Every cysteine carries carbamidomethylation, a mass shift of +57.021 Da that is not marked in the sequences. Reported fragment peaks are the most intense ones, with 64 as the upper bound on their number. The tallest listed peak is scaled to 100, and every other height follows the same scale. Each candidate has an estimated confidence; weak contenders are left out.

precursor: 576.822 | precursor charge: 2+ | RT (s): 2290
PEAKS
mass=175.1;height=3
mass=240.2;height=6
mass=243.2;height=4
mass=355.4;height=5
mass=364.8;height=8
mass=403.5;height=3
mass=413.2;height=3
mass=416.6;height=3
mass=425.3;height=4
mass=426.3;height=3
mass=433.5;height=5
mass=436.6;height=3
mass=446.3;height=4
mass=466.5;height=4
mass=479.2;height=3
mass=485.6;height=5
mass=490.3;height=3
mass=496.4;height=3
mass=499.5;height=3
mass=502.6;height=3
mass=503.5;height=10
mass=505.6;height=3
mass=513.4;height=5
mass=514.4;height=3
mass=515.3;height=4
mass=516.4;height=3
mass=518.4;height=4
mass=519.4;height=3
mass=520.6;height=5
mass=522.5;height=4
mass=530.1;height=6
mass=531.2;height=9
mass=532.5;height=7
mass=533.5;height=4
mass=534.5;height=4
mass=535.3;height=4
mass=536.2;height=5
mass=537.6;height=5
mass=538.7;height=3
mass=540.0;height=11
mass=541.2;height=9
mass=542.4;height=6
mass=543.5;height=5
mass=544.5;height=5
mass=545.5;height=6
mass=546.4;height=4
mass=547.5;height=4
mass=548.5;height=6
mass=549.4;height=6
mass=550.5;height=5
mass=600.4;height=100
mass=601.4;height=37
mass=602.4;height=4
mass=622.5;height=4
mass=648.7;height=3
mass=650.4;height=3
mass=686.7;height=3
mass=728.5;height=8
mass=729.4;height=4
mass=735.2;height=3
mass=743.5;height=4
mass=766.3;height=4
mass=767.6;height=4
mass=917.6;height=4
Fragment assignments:
y1 +R 175.1
y4 +GLT 446.3
y5 +G 503.5
y6 +P 600.4
y7 +K 728.5
b4 425.3
b6 +KP 650.4
y6 iso1 601.4
y7 iso1 729.4
Likeliest peptide: (pyro)-QALEKPGGLTR, 0.99
Molecular formula: C50H85N15O16
Monoisotopic mass: 1151.6299 Da
Matched intensity: 41%
Backbone bonds with an ion: 5 of 10
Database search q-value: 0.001
Precursor neutral mass: 1151.629 Da
Order not fixed by the main ion series: Q1-E4, G8-T10

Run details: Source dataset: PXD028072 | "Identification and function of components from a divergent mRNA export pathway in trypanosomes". Species of origin: Trypanosoma cruzi Dm28c. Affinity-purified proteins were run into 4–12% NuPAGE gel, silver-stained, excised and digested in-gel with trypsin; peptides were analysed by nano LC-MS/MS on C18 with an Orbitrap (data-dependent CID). Protein digestion was performed with trypsin. Instrument of acquisition: LTQ Orbitrap XL ETD. Expect fragment mass errors of up to 0.5 m/z.